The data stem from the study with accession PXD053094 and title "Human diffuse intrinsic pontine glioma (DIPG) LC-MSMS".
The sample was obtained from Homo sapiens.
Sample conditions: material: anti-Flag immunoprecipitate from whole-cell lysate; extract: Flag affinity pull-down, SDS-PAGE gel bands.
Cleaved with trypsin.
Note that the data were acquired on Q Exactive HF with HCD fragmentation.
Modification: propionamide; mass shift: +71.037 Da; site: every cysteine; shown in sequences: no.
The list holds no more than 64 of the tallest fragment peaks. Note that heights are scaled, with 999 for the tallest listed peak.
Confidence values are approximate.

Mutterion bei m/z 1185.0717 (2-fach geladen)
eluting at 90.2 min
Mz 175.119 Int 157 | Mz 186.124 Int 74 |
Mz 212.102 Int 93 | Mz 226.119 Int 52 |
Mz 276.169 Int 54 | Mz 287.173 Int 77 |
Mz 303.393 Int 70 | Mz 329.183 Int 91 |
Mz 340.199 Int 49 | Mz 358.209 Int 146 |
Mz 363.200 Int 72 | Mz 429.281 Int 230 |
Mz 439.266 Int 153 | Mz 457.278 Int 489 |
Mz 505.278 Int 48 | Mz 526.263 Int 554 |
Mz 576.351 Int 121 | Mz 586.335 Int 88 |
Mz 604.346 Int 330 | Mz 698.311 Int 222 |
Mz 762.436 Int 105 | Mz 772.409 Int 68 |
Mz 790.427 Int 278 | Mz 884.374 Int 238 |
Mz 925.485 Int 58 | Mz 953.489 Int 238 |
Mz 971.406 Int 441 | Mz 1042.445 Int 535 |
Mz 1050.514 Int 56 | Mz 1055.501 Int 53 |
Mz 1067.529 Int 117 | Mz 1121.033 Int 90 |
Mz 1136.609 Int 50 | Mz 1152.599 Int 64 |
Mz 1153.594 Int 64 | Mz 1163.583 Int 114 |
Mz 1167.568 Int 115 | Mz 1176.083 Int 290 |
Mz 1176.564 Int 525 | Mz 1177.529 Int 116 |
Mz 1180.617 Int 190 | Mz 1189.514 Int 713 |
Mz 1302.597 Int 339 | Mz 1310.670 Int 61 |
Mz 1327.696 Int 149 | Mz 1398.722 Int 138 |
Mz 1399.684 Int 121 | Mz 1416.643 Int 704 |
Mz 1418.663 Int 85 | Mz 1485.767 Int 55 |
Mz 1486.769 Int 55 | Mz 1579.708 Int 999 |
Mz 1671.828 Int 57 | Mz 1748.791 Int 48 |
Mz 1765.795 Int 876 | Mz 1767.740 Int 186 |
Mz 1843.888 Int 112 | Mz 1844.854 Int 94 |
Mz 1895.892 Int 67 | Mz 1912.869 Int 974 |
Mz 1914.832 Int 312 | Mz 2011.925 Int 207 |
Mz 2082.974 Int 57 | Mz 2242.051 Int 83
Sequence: KGTAVFWYNLFASGEGDYSTR (confidence 99%)
Precursor mass error: +6.9 ppm
Explained intensity: 84%
Bond coverage: 17 of 20
From protein: Prolyl 4-hydroxylase subunit alpha-1 (P4HA1, P13674)
Precursor neutral mass: 2368.129 Da
Stretches of unproven order: K1-G2, G14-E15, G16-D17
Matched peaks: y1 175.119; b2 186.124; y2 276.169; b3 287.173; int. GTAV 329.183; b4-H2O 340.199; b4 358.209; y3 363.200; a5 429.281; b5-H2O 439.266; b5 457.278; y4 526.263; a6 576.351; b6-H2O 586.335; b6 604.346; y6 698.311; a7 762.436; b7-H2O 772.409; b7 790.427; y8 884.374; b8 953.489; y9 971.406; y10 1042.445; b9-NH3 1050.514; b9 1067.529; b10-NH3 1163.583; precursor-NH3²⁺ 1176.564; b10 1180.617; y11 1189.514; y12 1302.597; b11-NH3 1310.670; b11 1327.696; b12 1398.722; y13 1416.643; b13 1485.767; b13 iso1 1486.769; y14 1579.708; b15 1671.828; y15 1765.795; b17 1843.888; y16 1912.869; y17 2011.925; y18 2082.974